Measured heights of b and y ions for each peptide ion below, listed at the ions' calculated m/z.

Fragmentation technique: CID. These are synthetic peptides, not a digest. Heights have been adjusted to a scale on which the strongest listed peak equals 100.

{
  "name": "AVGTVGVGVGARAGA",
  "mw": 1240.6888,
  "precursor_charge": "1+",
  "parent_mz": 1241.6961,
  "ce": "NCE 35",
  "peakList": {"485.272": [2.0, "b6"], "502.273": [2.0, "y6"], "584.340": [3.0, "b7"], "601.342": [8.0, "y7"], "641.362": [14.0, "b8"], "658.363": [4.0, "y8"], "740.430": [6.0, "b9"], "757.432": [9.0, "y9"], "797.452": [15.0, "b10"], "814.453": [18.0, "y10"], "868.489": [2.0, "b11"], "913.521": [23.0, "y11"], "1014.569": [10.0, "y12"], "1024.590": [57.0, "b12"], "1071.591": [17.0, "y13"], "1095.627": [14.0, "b13"], "1152.648": [31.0, "b14"], "1170.659": [100.0, "y14"]}
}

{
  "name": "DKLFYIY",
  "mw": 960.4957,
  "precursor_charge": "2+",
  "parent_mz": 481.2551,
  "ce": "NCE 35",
  "peakList": {"182.081": [45.0, "y1"], "244.129": [4.0, "b2"], "295.165": [12.0, "y2"], "357.213": [3.0, "b3"], "390.718": [12.0, "b6 2+"], "458.229": [44.0, "y3"], "504.282": [45.0, "b4"], "605.297": [5.0, "y4"], "667.345": [16.0, "b5"], "718.381": [9.0, "y5"], "780.429": [100.0, "b6"]}
}

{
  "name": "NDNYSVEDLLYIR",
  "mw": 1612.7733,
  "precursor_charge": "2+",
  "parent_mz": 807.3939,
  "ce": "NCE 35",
  "peakList": {"230.077": [2.0, "b2"], "288.203": [13.0, "y2"], "344.120": [11.0, "b3"], "451.266": [100.0, "y3"], "507.183": [40.0, "b4"], "554.306": [2.0, "y9 2+"], "564.350": [41.0, "y4"], "594.215": [8.0, "b5"], "635.838": [3.0, "y10 2+"], "677.434": [18.0, "y5"], "692.859": [6.0, "y11 2+"], "693.284": [21.0, "b6"], "750.372": [2.0, "y12 2+"], "792.461": [25.0, "y6"], "822.326": [5.0, "b7"], "921.504": [76.0, "y7"], "937.353": [7.0, "b8"], "1020.572": [34.0, "y8"], "1050.438": [18.0, "b9"], "1107.604": [99.0, "y9"], "1163.521": [42.0, "b10"], "1270.668": [22.0, "y10"], "1326.585": [15.0, "b11"], "1384.711": [6.0, "y11"], "1439.669": [21.0, "b12"]}
}

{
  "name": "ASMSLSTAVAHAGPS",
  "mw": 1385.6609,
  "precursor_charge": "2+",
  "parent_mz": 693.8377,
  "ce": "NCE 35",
  "peakList": {"203.103": [4.0, "y2"], "260.124": [2.0, "y3"], "290.117": [1.0, "b3"], "331.161": [4.0, "y4"], "355.185": [3.0, "y8 2+"], "377.149": [8.0, "b4"], "405.709": [2.0, "y9 2+"], "449.225": [2.0, "y10 2+"], "468.220": [13.0, "y5"], "490.233": [23.0, "b5"], "528.761": [7.0, "b11 2+"], "539.257": [18.0, "y6"], "549.283": [6.0, "y12 2+"], "564.279": [5.0, "b12 2+"], "577.265": [21.0, "b6"], "592.790": [7.0, "b13 2+"], "614.803": [7.0, "y13 2+"], "638.326": [40.0, "y7"], "641.316": [100.0, "b14 2+"], "658.319": [17.0, "y14 2+"], "678.313": [6.0, "b7"], "709.363": [8.0, "y8"], "749.350": [5.0, "b8"], "810.410": [10.0, "y9"], "848.418": [5.0, "b9"], "897.442": [21.0, "y10"], "919.455": [7.0, "b10"], "1010.527": [5.0, "y11"], "1056.514": [7.0, "b11"], "1097.559": [4.0, "y12"], "1127.551": [5.0, "b12"], "1184.573": [14.0, "b13"]}
}

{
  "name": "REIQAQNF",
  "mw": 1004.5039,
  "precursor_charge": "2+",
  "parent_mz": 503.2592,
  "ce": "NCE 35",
  "peakList": {"166.086": [14.0, "y1"], "264.150": [2.0, "b4 2+"], "280.129": [59.0, "y2"], "286.151": [4.0, "b2"], "363.698": [11.0, "b6 2+"], "399.235": [24.0, "b3"], "408.188": [15.0, "y3"], "420.720": [95.0, "b7 2+"], "479.225": [38.0, "y4"], "527.294": [54.0, "b4"], "598.331": [30.0, "b5"], "607.283": [13.0, "y5"], "720.367": [2.0, "y6"], "726.389": [100.0, "b6"], "840.432": [36.0, "b7"]}
}

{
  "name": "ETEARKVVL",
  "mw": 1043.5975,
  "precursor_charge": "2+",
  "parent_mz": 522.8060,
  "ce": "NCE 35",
  "peakList": {"231.170": [38.9, "y2"], "343.240": [16.7, "y6 2+"], "407.761": [44.4, "y7 2+"], "457.259": [61.1, "b8 2+"], "458.334": [100.0, "y4"], "685.472": [22.2, "y6"], "715.373": [22.2, "b6"], "814.442": [61.1, "b7"]}
}

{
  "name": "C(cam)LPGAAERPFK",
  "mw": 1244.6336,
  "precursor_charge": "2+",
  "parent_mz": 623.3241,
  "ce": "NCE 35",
  "peakList": {"274.122": [7.0, "b2"], "371.175": [1.0, "b3"], "391.234": [4.0, "y3"], "476.737": [2.0, "b9 2+"], "486.767": [100.0, "y9 2+"], "499.233": [2.0, "b5"], "543.309": [3.0, "y10 2+"], "547.335": [6.0, "y4"], "570.270": [3.0, "b6"], "676.378": [3.0, "y5"], "699.313": [3.0, "b7"], "747.415": [7.0, "y6"], "818.452": [2.0, "y7"], "855.414": [5.0, "b8"], "875.473": [4.0, "y8"], "972.526": [60.0, "y9"], "1099.535": [4.0, "b10"]}
}

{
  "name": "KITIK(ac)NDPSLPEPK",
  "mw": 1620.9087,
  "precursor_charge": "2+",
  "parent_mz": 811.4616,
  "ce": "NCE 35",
  "peakList": {"244.166": [7.0, "y2"], "343.234": [1.0, "b3"], "428.250": [2.0, "b7 2+"], "456.318": [2.0, "b4"], "470.261": [24.0, "y4"], "583.345": [7.0, "y5"], "583.806": [3.0, "y10 2+"], "625.361": [1.0, "b11 2+"], "626.424": [6.0, "b5"], "640.348": [2.0, "y11 2+"], "689.882": [2.0, "b12 2+"], "690.872": [4.0, "y12 2+"], "738.409": [2.0, "b13 2+"], "740.466": [3.0, "b6"], "747.414": [6.0, "y13 2+"], "767.430": [100.0, "y7"], "855.493": [79.0, "b7"], "882.457": [6.0, "y8"], "996.500": [19.0, "y9"], "1039.578": [2.0, "b9"], "1152.662": [34.0, "b10"], "1166.605": [19.0, "y10"], "1249.715": [2.0, "b11"], "1279.689": [6.0, "y11"], "1378.758": [27.0, "b12"], "1380.737": [16.0, "y12"], "1493.821": [3.0, "y13"]}
}

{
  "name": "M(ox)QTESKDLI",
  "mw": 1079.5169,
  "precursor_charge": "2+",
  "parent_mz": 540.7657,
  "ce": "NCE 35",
  "peakList": {"245.186": [4.0, "y2"], "276.101": [8.0, "b2"], "352.695": [2.0, "y6 2+"], "360.213": [1.0, "y3"], "377.149": [3.0, "b3"], "403.219": [3.0, "y7 2+"], "418.676": [13.0, "b7 2+"], "467.248": [6.0, "y8 2+"], "475.218": [100.0, "b8 2+"], "488.308": [8.0, "y4"], "506.192": [9.0, "b4"], "575.340": [9.0, "y5"], "593.224": [2.0, "b5"], "704.383": [10.0, "y6"], "721.319": [5.0, "b6"], "805.430": [19.0, "y7"], "836.345": [17.0, "b7"], "949.430": [30.0, "b8"]}
}

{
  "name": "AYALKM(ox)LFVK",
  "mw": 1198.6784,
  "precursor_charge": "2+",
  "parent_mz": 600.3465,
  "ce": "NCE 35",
  "peakList": {"235.108": [28.6, "b2"], "246.181": [19.0, "y2"], "306.145": [47.6, "b3"], "391.236": [19.0, "y6 2+"], "393.250": [14.3, "y3"], "404.225": [4.8, "b7 2+"], "419.229": [19.0, "b4"], "447.778": [28.6, "y7 2+"], "477.760": [19.0, "b8 2+"], "483.296": [100.0, "y8 2+"], "506.334": [19.0, "y4"], "527.294": [23.8, "b9 2+"], "547.324": [28.6, "b5"], "564.828": [38.1, "y9 2+"], "653.369": [38.1, "y5"], "694.359": [9.5, "b6"], "781.464": [57.1, "y6"], "807.443": [19.0, "b7"], "894.548": [28.6, "y7"], "954.512": [33.3, "b8"], "965.585": [33.3, "y8"], "1053.580": [47.6, "b9"]}
}

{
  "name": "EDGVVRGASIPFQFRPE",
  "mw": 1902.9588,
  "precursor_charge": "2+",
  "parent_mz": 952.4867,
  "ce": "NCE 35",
  "peakList": {"548.283": [1.0, "y4"], "560.793": [3.0, "y9 2+"], "656.336": [3.0, "b6"], "676.341": [2.0, "y5"], "752.407": [2.0, "y13 2+"], "784.395": [1.0, "b8"], "823.410": [3.0, "y6"], "830.452": [100.0, "y15 2+"], "871.427": [2.0, "b9"], "878.960": [8.0, "b16 2+"], "887.965": [22.0, "y16 2+"], "920.462": [21.0, "y7"], "984.511": [7.0, "b10"], "1033.547": [3.0, "y8"], "1120.579": [4.0, "y9"], "1191.616": [3.0, "y10"], "1228.632": [2.0, "b12"], "1248.637": [10.0, "y11"], "1356.691": [2.0, "b13"]}
}